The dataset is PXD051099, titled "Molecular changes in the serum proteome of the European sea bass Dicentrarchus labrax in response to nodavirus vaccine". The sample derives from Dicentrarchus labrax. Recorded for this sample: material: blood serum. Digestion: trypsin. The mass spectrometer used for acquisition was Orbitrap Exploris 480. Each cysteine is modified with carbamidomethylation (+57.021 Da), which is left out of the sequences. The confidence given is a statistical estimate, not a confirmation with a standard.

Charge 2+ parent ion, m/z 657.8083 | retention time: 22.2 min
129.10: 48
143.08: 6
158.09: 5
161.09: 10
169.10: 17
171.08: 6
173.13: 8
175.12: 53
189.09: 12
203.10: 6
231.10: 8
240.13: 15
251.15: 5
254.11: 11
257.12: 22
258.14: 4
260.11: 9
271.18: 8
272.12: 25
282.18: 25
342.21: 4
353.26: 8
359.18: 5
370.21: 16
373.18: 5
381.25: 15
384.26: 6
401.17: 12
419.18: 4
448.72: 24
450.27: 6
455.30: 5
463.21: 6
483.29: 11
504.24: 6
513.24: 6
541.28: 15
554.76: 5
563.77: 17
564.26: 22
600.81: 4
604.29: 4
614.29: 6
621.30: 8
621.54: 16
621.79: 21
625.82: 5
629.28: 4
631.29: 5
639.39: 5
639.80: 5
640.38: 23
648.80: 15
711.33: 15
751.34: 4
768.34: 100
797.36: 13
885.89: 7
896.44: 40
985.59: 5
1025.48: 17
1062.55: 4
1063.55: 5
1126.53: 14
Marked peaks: 768.34 y6; 175.12 y1; 896.44 y7; 272.12 b3-H2O; 448.72 y7²⁺; 564.26 y4; 563.77 y9²⁺; 1025.48 y8; 240.13 EK-H2O internal; 711.33 y5; 648.80 precursor-H2O²⁺; 1126.53 y9; 189.09 b2; 401.17 b4-H2O; 161.09 a2; 231.10 TE internal; 614.29 y10²⁺; 463.21 y3; 171.08 b2-H2O; 203.10 TT internal; 504.24 y8-H2O²⁺; 158.09 y1-NH3; 554.76 y9-H2O²⁺; 419.18 b4; 604.29 b6; 258.14 EK internal
Candidates:
1) STTEKGFTCQR	near certain, 99%
Mods: only the fixed ones; Formula: C53H87N17O20S; Monoisotopic mass: 1313.6034 Da; Mass error: -1.0 ppm; Share of listed intensity explained: 53%; Backbone bonds with an ion: 9 of 10; From protein: Plasminogen (plg, A0A8C4EPU0); Position in protein: 198-208; Organism: Dicentrarchus labrax